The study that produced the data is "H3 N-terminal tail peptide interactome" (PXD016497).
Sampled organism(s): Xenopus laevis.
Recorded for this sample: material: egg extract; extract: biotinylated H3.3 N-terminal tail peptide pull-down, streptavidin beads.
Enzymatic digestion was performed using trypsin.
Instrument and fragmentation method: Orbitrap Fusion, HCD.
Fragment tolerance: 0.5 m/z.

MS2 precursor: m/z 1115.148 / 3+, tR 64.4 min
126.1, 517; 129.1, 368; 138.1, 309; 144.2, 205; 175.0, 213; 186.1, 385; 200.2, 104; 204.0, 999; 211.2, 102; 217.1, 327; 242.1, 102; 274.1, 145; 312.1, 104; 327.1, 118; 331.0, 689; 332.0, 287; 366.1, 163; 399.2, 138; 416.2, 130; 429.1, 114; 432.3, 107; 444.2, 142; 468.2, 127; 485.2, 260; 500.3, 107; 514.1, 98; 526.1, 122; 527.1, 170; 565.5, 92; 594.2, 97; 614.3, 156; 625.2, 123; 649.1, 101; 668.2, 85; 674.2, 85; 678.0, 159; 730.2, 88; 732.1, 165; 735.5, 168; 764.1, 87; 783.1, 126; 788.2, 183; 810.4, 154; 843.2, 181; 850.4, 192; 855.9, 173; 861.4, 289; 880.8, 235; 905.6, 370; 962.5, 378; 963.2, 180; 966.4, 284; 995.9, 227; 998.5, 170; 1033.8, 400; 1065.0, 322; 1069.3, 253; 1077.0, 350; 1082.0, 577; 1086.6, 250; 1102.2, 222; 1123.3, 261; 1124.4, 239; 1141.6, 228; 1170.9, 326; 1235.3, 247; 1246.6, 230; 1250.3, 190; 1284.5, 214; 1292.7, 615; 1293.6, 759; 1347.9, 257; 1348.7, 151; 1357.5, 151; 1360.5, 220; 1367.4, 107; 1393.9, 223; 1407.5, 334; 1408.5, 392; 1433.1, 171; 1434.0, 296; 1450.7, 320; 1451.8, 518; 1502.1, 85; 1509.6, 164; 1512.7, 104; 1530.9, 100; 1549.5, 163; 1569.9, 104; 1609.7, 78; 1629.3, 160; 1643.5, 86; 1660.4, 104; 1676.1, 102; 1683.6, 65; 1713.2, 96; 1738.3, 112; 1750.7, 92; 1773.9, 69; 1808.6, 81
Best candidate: TDNLSTQDEGMEVDAETFQYAHEASEQAAR
Confidence: 99%
Bonds covered: 15 of 29 | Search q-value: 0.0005 | Measured neutral mass: 3342.422 Da
Annotation: y1+ at 175.0; b2+ at 217.1; b3+ at 331.0; a4+ at 416.2; b4+ at 444.2; b5-NH3+ at 514.1; b6-H2O+ at 614.3; y8+ at 861.4; y17++ at 962.5; y9+ at 998.5; y10+ at 1069.3; y21++ at 1170.9; y22++ at 1235.3; y23++ at 1292.7; y12+ at 1360.5; y25++ at 1407.5; y26++ at 1450.7; b28++ at 1549.5; y16+ at 1808.6